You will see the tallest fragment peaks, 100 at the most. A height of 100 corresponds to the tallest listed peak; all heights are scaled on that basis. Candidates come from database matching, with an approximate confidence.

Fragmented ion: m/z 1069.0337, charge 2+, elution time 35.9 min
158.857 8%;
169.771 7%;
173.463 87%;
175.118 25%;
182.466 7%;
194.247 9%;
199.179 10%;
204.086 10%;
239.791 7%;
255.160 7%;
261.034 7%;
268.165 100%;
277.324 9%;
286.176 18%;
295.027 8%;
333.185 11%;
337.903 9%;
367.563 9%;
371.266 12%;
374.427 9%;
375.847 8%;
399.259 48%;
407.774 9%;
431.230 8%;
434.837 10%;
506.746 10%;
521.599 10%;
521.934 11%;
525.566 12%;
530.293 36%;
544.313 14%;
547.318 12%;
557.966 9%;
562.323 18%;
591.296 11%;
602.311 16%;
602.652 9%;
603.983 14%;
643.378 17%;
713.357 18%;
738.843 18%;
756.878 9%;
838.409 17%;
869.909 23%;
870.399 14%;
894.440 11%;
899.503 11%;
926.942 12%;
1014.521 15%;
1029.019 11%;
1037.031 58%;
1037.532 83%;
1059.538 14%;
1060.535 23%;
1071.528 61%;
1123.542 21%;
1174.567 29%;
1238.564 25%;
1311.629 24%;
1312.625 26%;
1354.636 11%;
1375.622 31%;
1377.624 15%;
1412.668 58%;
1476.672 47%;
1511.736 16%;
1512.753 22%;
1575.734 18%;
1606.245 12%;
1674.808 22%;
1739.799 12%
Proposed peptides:
1) ATIIYVTHDQTEAM[Oxidation]TLGTR, 0.99
Molecular formula: C91H149N25O32S; Intensity explained: 63%; Bonds covered: 11 of 18; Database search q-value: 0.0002; Observed mass: 2136.053 Da; Order not shown by the fragments: A1-I3, Q10-T11, E12-M14, T15-L16, G17-T18
Peaks accounted for: 175.118 y1+, 268.165 b3-H2O+, 286.176 b3+, 333.185 y3+, 371.266 a4+, 399.259 b4+, 530.293 y5-NH3+, 544.313 b5-H2O+, 547.318 y5+, 562.323 b5+, 643.378 b6-H2O+, 713.357 b13-H2O++, 738.843 y13++, 869.909 y15++, 894.440 y8+, 899.503 b8+, 1014.521 b9+, 1037.031 prec-CH4SO++, 1037.532 prec-CH4SO++ M+1, 1059.538 y10-CH4SO+, 1060.535 prec-NH3++, 1123.542 y10+, 1174.567 y11-CH4SO+, 1238.564 y11+, 1311.629 y12-CH4SO+, 1312.625 y12-CH4SO+ M+1, 1375.622 y12+, 1412.668 y13-CH4SO+, 1476.672 y13+, 1511.736 y14-CH4SO+, 1575.734 y14+, 1674.808 y15-CH4SO+

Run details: Proteolysis was carried out with trypsin. Spectra from Orbitrap Fusion, fragmentation method HCD.